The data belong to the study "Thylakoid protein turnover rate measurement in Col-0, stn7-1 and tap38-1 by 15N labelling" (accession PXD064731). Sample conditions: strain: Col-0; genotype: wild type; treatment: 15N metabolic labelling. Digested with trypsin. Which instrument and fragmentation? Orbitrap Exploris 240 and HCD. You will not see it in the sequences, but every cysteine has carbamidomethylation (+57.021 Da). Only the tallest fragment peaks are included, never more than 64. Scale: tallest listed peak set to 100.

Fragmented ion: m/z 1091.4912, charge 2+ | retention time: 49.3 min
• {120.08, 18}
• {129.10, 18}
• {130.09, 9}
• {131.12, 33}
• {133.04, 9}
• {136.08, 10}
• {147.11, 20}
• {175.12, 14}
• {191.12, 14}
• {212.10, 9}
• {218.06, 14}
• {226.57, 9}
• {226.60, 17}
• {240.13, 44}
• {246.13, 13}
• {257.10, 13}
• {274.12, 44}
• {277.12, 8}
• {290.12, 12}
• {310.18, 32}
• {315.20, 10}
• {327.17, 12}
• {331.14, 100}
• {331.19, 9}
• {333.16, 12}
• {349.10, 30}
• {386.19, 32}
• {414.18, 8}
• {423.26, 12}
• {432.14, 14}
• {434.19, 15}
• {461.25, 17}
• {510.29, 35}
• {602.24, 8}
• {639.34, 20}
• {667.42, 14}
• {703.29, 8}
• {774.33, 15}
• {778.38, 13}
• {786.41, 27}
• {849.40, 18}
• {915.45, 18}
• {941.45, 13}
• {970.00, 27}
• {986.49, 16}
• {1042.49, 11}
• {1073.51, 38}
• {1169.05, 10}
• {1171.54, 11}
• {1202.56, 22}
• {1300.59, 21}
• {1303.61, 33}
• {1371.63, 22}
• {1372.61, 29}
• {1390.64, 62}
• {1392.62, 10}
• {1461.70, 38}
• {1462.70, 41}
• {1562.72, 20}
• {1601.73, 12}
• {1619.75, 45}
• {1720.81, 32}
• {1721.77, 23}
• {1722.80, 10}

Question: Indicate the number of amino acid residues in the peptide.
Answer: 20 residues.

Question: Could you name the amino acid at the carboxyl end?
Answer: That is lysine (K).

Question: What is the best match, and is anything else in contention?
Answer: LCGMTGTASTESAEFESIYK [0.99]

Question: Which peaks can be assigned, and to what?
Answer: F immonium = 120.08 | y1-H2O = 129.10 | y1-NH3 = 130.09 | C(cam) immonium = 133.04 | Y immonium = 136.08 | y1 = 147.11 | internal CG = 218.06 | a2 = 246.13 | b2 = 274.12 | internal EF = 277.12 | internal GMT = 290.12 | y2 = 310.18 | b3 = 331.14 | internal CGM = 349.10 | y3 = 423.26 | y4 = 510.29 | b6-H2O = 602.24 | y5 = 639.34 | b7-H2O = 703.29 | b8-H2O = 774.33 | y6 = 786.41 | y7 = 915.45 | y8 = 986.49 | y9 = 1073.51 | y10 = 1202.56 | y11 = 1303.61 | y12 = 1390.64 | y14 = 1562.72 | y15-H2O = 1601.73 | y15 = 1619.75 | y16 = 1720.81